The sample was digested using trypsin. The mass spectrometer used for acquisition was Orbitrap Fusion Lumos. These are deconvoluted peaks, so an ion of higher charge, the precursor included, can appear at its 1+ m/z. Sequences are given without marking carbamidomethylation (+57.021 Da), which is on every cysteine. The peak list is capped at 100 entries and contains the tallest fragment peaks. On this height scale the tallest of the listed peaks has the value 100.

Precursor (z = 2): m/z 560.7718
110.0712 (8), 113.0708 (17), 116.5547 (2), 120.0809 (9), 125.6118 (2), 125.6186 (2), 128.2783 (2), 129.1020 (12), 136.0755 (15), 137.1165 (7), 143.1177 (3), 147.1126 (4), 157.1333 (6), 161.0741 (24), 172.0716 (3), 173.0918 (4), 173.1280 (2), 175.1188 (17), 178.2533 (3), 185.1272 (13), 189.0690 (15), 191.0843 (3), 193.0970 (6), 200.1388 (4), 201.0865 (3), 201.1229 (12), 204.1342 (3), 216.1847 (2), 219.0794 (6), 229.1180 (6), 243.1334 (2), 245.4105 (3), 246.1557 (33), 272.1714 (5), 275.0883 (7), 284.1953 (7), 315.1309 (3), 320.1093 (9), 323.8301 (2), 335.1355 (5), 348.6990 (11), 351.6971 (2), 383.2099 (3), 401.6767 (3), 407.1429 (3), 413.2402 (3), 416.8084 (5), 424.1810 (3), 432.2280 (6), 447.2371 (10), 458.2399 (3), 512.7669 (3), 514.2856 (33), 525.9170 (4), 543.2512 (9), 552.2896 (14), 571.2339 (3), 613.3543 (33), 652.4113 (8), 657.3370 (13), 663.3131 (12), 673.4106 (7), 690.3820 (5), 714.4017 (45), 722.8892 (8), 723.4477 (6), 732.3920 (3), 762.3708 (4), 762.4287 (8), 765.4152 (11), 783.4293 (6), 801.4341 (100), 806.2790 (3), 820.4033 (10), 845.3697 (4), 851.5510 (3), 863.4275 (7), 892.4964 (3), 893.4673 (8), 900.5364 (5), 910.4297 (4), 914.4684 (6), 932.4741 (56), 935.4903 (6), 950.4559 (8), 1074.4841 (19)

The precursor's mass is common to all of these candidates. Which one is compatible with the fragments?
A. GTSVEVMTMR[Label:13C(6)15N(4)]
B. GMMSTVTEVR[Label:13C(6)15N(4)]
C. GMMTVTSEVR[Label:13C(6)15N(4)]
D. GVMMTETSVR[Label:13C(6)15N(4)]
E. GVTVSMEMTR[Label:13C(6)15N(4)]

B, namely GMMSTVTEVR[Label:13C(6)15N(4)].

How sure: very high, 99%
Fragment matches: 185.1272 y1 +R[Label:13C(6)15N(4)], 284.1953 y2 +V, 413.2402 y3 +E, 514.2856 y4 +T, 613.3543 y5 +V, 714.4017 y6 +T, 801.4341 y7 +S, 932.4741 y8 +M, 189.0690 b2 +GM, 320.1093 b3 +M, 407.1429 b4 +S, 348.6990 y6-18^2+, 783.4293 y7-18, 914.4684 y8-18, 161.0741 a2, 173.1280 internal TV-28, 191.0843 internal MS-28, 201.1229 internal TV, 219.0794 internal MS, 229.1180 internal EV